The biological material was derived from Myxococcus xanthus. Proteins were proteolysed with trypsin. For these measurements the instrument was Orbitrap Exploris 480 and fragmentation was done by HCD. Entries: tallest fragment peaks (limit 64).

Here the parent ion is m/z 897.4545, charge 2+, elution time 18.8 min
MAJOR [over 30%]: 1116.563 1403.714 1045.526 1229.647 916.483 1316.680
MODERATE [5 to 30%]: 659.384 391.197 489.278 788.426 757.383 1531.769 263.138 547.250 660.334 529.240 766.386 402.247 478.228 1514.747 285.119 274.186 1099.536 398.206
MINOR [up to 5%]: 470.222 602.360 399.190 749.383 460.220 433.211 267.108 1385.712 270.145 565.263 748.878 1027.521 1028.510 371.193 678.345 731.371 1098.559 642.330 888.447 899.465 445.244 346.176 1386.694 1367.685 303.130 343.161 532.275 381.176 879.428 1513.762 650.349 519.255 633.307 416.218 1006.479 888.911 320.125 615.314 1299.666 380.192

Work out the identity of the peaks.
y10	1116.563
y13	1403.714
y9	1045.526
y11	1229.647
y8	916.483
y12	1316.680
y6	659.384
b3	391.197
y4	489.278
y7	788.426
y14-H2O++	757.383
y14	1531.769
b2	263.138
b5-H2O	547.250
b6-H2O	660.334
y14++	766.386
y3	402.247
b4	478.228
y14-NH3	1514.747
QSS-H2O internal	285.119
y2	274.186
y10-NH3	1099.536
y5	602.360
b7	749.383
b4-H2O	460.220
y13-H2O	1385.712
b5	565.263
y9-H2O	1027.521
y9-NH3	1028.510
b6	678.345
b7-H2O	731.371
y10-H2O	1098.559
p-H2O++	888.447
y8-NH3	899.465
y13-NH3	1386.694
QSS internal	303.130
y14-H2O	1513.762
a6	650.349
b9	1006.479
y12-NH3	1299.666

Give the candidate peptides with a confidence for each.
YVQSSIAEQEGLSQVR
Confidence in the match: very strong, 99%
Competing matches: -

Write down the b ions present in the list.
b2, b3, b4, b5, b6, b7 and b9.

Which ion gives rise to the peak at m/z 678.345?
Peak m/z 678.345 -> b6: the first 6 residues (YVQSSI), charge 1+.

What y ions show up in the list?
y2, y3, y4, y5, y6, y7, y8, y9, y10, y11, y12, y13 and y14.

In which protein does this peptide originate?
Molybdopterin oxidoreductase (BHS09_30415, A0AAE6G4P6), residues 432 to 447; it is shared, with other genes numbering 1.